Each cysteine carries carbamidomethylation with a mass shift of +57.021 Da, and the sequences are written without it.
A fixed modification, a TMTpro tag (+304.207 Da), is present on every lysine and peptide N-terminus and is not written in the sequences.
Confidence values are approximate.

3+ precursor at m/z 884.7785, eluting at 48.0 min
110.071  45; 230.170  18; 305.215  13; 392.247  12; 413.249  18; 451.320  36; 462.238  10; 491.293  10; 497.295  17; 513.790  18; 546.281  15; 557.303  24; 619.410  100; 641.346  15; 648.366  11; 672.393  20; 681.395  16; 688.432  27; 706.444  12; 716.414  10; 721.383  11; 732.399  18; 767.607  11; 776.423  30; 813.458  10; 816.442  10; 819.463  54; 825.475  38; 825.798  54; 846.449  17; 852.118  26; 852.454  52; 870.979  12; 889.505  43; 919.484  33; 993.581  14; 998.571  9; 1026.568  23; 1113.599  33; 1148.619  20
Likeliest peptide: SQQQLHSPALS[+79.9663]PAHS[+79.9663]PAK [99%]
Modified residues: phosphorylation on S11 and phosphorylation on S15
Chemical formula: C97[13C]14H182N28[15N]4O38P2
Calculated mass: 2651.3119 Da
Error: +0.7 ppm
Intensity explained: 65%
Organism: Mus musculus
Observed mass: 2651.314 Da
Fragment assignments: imm(H) at 110.071 | tag ion at 305.215 | b1 at 392.247 | y5-H3PO4 2+ at 413.249 | y1 at 451.320 | y5 2+ at 462.238 | y7-H3PO4 2+ at 497.295 | b6 2+ at 513.790 | y7 2+ at 546.281 | b7 2+ at 557.303 | y3 at 619.410 | b9 2+ at 641.346 | b3 at 648.366 | y4-H3PO4 at 688.432 | y11-H3PO4 2+ at 721.383 | b11-H3PO4 2+ at 732.399 | b4 at 776.423 | b13-H3PO4 2+ at 816.442 | p-H3PO4 3+ at 852.118 | p-H3PO4 3+ isotope at 852.454 | b5 at 889.505 | y7-H3PO4 at 993.581 | a6 at 998.571 | b6 at 1026.568 | b7 at 1113.599

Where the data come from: The analysed material came from Mus musculus. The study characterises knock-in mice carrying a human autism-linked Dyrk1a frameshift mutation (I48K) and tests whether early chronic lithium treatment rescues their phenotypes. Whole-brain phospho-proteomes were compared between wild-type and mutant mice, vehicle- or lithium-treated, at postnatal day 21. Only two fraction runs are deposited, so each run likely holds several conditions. Experimental condition: material: whole brain; time: postnatal day 21; extract: phosphopeptide immunoaffinity enrichment. Proteolysis: trypsin. The instrument in this experiment was Orbitrap Fusion; ions were fragmented by HCD.